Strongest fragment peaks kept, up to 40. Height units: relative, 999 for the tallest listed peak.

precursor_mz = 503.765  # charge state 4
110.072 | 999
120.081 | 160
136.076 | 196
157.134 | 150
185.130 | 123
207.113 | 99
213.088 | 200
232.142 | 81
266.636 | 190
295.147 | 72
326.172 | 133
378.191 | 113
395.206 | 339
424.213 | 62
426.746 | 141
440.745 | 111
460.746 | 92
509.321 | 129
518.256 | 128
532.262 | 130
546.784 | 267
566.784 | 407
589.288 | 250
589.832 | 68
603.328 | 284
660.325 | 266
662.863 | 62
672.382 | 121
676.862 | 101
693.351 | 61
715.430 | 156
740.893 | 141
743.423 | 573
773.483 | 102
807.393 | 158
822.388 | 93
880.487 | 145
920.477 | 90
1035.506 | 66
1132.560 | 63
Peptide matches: {"GRVPVYAHPDLFAGHYGR": 0.99}
Modifications: none
Chemical formula: C93H134N28O23
Theoretical neutral mass: 2011.0177 Da
Share of listed intensity explained: 86%
Cleavages seen: 12 of 17
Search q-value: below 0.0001
Taxon: Acididesulfobacillus acetoxydans
Residues the ladder does not order: G1-V5, G17-R18
Annotation: y2 = 232.142 | y3 = 395.206 | y4 = 532.262 | y4^2+ = 266.636 | y5 = 589.288 | y5^2+ = 295.147 | y6 = 660.325 | y7 = 807.393 | y8 = 920.477 | y8^2+ = 460.746 | y9 = 1035.506 | y9^2+ = 518.256 | y10 = 1132.560 | y10^2+ = 566.784 | y10^3+ = 378.191 | b5 = 509.321 | b6 = 672.382 | b7 = 743.423 | b8 = 880.487 | b8^2+ = 440.745 | b10^2+ = 546.784 | b11^2+ = 603.328 | b12^2+ = 676.862 | b14^2+ = 740.893 | a7 = 715.430 | int. PD = 213.088 | int. PDL = 326.172 | Imm-H = 110.072 | Imm-F = 120.081 | Imm-Y = 136.076

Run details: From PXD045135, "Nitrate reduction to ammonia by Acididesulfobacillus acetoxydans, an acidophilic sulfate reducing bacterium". The specimen is from Acididesulfobacillus acetoxydans. Digestion of the proteins employed trypsin. Run on Orbitrap Exploris 480, fragmented with HCD.